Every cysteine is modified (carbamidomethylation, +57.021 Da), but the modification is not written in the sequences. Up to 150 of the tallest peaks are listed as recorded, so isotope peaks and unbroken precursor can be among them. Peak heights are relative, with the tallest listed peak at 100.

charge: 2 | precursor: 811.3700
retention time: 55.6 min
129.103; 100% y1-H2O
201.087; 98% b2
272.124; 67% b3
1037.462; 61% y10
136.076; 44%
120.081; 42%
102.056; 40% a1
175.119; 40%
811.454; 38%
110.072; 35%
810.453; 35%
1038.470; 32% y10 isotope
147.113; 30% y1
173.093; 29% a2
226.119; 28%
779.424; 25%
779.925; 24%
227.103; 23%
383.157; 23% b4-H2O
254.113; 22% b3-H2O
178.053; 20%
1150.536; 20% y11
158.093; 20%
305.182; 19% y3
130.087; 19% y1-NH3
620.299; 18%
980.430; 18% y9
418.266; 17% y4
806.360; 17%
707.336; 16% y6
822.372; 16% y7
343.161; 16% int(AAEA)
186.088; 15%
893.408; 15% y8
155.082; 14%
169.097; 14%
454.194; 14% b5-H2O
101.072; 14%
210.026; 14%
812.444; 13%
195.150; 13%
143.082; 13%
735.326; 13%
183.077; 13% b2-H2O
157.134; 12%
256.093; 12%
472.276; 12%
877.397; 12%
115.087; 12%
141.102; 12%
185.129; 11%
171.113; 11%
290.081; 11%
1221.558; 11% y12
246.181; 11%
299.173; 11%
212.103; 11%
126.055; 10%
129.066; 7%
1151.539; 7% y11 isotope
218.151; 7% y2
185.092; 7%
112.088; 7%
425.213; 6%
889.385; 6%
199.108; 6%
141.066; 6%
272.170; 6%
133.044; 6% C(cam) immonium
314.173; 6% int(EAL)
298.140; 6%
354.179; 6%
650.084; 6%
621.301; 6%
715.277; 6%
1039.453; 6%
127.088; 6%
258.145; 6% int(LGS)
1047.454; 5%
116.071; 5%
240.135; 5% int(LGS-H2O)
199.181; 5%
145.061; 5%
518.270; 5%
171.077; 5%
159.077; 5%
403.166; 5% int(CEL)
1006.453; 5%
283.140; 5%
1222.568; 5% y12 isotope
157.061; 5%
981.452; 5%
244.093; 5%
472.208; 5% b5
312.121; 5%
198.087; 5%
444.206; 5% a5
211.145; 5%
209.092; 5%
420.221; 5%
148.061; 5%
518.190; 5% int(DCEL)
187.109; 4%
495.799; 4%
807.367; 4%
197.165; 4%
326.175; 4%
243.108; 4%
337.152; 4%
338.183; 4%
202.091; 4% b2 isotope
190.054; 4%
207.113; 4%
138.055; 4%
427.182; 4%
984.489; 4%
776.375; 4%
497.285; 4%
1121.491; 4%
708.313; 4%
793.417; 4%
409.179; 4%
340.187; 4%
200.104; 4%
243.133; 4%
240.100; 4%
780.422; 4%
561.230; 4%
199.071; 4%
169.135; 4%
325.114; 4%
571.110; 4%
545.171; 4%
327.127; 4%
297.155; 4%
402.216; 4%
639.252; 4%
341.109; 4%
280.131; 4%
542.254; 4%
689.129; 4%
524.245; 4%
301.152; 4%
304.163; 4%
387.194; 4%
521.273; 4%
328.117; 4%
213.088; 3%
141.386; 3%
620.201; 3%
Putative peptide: EAAEALGSADCELSAK
Conf.: confident
Mods: only the fixed ones; Formula: C65H108N18O28S; Precursor mass error: -2.9 ppm; Backbone bonds with an ion: 13 of 15; Observed mass: 1620.725 Da; Stretches of unproven order: E1-A2, C11-E12

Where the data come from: The sample was obtained from Homo sapiens. Sample conditions: material: peripheral blood mononuclear cells; treatment: untreated control; extract: cytoplasmic proteins; method: LC-MS/MS, Q Exactive. Acquired with HCD fragmentation.